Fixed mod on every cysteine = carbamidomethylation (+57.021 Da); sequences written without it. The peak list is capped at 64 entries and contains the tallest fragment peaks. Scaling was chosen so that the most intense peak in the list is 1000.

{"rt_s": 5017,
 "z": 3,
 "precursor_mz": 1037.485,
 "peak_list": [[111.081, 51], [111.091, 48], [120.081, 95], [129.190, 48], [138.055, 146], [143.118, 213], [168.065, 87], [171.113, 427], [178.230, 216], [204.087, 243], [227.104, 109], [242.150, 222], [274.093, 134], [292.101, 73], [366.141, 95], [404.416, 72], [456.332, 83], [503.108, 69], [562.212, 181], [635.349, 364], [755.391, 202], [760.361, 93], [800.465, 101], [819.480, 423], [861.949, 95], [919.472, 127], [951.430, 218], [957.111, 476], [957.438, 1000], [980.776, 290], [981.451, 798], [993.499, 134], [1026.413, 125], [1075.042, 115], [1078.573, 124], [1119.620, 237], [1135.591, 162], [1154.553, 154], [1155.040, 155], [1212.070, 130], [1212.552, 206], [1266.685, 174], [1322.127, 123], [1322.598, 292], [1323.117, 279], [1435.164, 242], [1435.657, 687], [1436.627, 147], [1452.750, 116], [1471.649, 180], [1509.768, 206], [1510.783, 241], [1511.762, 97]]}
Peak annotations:
120.081	immonium F
143.118	a2+
171.113	b2+
242.150	b3+
562.212	int(PEGYD)
635.349	y5+
755.391	y14++
819.480	y7+
861.949	y16++
919.472	y17++
980.776	y26+++
1119.620	y10+
1154.553	y20++
1212.070	y21++
1266.685	y11+
1435.164	y25++
1435.657	y25++ 13C
1452.750	y13+
1509.768	y14+
1510.783	y14+ 13C
Proposed sequence: VAAPEGYDCYFDNVGGEFSNVAITQMKK [highly likely, 90%]
Formula: C137H204N34O45S2
Calculated mass: 3109.4161 Da
Backbone bonds with an ion: 12 of 27
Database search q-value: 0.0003
Precursor neutral mass: 3109.433 Da
Residues the ladder does not order: V1-A2, P4-Y7, C9-F11, N13-V14, G16-E17, S19-V21, A22-I23, T24-K28

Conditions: Proteins were digested with trypsin. Mass spectrometer: Orbitrap Fusion Lumos. Fragmentation method: HCD.